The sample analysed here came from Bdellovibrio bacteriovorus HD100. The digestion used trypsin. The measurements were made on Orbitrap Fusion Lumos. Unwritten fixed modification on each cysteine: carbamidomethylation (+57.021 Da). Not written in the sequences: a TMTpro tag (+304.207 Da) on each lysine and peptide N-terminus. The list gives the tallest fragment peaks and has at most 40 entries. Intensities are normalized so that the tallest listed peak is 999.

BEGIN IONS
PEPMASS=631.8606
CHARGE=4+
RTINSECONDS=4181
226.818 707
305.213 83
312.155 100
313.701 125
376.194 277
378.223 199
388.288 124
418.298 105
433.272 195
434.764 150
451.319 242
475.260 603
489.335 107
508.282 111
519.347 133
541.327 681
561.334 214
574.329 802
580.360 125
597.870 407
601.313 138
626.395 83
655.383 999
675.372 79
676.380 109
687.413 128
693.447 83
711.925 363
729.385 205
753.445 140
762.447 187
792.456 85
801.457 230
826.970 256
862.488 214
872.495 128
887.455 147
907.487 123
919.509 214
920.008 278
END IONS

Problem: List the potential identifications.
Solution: {"GASEKLDLTEANIVVSGGR": "almost certain, 99%"}

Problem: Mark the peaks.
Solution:
* 376.194 = y4
* 475.260 = y5
* 574.329 = y6
* 687.413 = y7
* 801.457 = y8
* 872.495 = y9
* 433.272 = b2
* 541.327 = b5++
* 597.870 = b6++
* 655.383 = b7++
* 711.925 = b8++
* 762.447 = b9++
* 826.970 = b10++
* 862.488 = b11++
* 919.509 = b12++
* 753.445 = b9-H2O++
* 305.213 = whole tag
* 920.008 = b12++ iso1
Looks chimeric with: LTLCDVSAPAVEASR (3+), giving b2 519.347, y7 729.385, b4 792.456, y9 887.455, b5 907.487